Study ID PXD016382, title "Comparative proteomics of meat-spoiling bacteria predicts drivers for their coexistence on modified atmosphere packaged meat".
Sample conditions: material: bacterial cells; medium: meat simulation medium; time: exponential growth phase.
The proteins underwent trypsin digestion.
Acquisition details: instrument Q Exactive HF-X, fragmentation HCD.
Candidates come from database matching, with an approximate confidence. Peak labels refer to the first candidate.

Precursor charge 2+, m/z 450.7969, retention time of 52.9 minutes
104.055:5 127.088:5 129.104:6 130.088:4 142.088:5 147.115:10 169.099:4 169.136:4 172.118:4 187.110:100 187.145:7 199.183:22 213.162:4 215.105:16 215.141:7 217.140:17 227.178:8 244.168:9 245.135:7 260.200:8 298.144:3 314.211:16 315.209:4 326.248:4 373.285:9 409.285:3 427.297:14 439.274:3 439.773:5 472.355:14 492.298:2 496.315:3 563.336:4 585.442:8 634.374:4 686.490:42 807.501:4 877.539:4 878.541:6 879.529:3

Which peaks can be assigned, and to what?
ion	m/z
y1	147.115
y2	260.200
y3	373.285
y4	472.355
y5	585.442
y6	686.490
b2	215.105
y1-18	129.104
y1-17	130.088
b3-18	298.144
a2	187.110
int(TI-28)	187.145
int(LI-28)	199.183
int(IV)	213.162
int(TI)	215.141
int(LI)	227.178
int(VTI)	314.211
int(IVL)	326.248
int(TIVL)	427.297

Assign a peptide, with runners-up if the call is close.
DVTIVLIK
Confidence: high, 99%
Lower-ranked matches: none close